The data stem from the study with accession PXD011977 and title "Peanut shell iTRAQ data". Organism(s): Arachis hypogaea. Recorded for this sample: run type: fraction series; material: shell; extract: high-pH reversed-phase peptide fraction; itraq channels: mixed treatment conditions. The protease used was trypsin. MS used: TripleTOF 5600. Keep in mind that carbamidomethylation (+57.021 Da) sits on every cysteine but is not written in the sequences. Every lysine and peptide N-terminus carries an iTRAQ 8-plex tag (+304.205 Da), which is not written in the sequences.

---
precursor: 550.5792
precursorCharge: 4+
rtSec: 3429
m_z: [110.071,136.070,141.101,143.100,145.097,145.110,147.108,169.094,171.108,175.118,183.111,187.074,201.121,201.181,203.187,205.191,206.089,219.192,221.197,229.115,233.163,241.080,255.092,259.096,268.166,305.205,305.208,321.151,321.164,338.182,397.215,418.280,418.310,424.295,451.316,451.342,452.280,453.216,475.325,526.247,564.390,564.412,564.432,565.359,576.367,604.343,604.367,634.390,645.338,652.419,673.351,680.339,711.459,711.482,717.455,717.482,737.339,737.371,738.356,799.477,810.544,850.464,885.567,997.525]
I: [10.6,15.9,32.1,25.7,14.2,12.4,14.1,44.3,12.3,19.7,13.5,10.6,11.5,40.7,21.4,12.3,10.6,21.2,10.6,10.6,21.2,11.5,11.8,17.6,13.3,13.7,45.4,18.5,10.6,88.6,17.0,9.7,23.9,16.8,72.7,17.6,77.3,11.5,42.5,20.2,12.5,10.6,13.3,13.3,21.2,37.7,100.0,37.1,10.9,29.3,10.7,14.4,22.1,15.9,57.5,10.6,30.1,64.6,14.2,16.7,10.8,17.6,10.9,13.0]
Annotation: 451.316 y1 +K, 564.412 y2 +L, 711.482 y3 +F, 810.544 y4 +V, 418.310 b1 +I, 475.325 b2 +G, 604.367 b3 +E, 717.455 b4 +I, 576.367 a3, 397.215 int GEIP
Hits:
- IGEIPAVEEFVFLK - 99%
Mods: only the fixed ones
Formula: C91[13C]14H167N21[15N]2O27
Calculated monoisotopic mass: 2198.2812 Da
Order taken from the database: P5-F10